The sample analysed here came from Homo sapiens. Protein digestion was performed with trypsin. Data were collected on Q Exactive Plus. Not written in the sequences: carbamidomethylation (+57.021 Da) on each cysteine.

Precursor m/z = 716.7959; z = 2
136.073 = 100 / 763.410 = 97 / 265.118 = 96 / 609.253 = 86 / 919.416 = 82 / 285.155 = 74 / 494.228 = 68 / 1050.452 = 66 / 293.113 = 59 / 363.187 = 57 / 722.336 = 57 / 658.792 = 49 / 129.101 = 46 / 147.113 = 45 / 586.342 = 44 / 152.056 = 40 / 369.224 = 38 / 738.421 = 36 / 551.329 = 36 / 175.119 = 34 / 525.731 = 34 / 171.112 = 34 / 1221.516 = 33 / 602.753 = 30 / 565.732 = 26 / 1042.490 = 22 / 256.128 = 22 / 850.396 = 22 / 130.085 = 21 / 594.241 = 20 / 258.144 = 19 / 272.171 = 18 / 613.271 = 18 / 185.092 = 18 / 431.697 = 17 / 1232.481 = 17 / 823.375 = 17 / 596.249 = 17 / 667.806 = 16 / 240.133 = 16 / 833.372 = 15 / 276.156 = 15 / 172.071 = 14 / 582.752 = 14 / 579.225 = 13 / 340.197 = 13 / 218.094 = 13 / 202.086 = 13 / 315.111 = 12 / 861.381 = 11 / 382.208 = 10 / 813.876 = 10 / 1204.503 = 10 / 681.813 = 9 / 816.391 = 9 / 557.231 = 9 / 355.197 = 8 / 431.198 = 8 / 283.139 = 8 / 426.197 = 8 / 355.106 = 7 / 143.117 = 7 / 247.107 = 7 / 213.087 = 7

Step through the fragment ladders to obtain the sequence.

In neutral form, the 2+ precursor at m/z 716.7959 has a mass of 1431.577 Da.

y ions read from the C-terminal end; the starting point is water plus a proton (19.018):
y1 147.113: +128.095 = K
y2 276.156: +129.043 = E
y3 363.187: +87.031 = S
y4 494.228: +131.041 = M
y5 609.253: +115.025 = D
y6 722.336: +113.083 = L/I
y7 850.396: +128.060 = Q
Step from the final y ion to the whole peptide (MH+): 582.19 = an open gap

b series, reading in from the N-terminus, initial value a proton (1.007):
b2 171.112: +170.105 = a gap (could be A + V, or G + L/I, in either order)
b3 285.155: +114.043 = N

Across the two ladders, b 285.155 to the complement of y 850.396: 298.04 = an open gap

These steps get as far as [gap 170.105]N[gap 298.04]QLDMSEK, leaving the gaps open. L stands for leucine or isoleucine, which have the same mass.

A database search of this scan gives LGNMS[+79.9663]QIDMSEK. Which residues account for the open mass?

LG weighs 170.106, for the gap of 170.105.
MS[+79.9663] weighs 298.039, for the gap of 298.04.
The whole peptide comes to 1431.578 Da, against 1431.577 measured.

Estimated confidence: 0.99
Annotated peaks: 609.253 (y5+); 919.416 (y8-H3PO4+); 285.155 (b3+); 494.228 (y4+); 1050.452 (y9-H3PO4+); 363.187 (y3+); 722.336 (y6+); 129.101 (y1-H2O+); 147.113 (y1+); 525.731 (y9-H3PO4++); 171.112 (b2+); 1221.516 (y11-H3PO4+); 850.396 (y7+); 130.085 (y1-NH3+); 258.144 (y2-H2O+); 613.271 (b6-H3PO4+); 667.806 (prec-H3PO4++); 833.372 (y7-NH3+); 276.156 (y2+); 172.071 (int(GN)); 582.752 (y10-H3PO4++); 143.117 (a2+)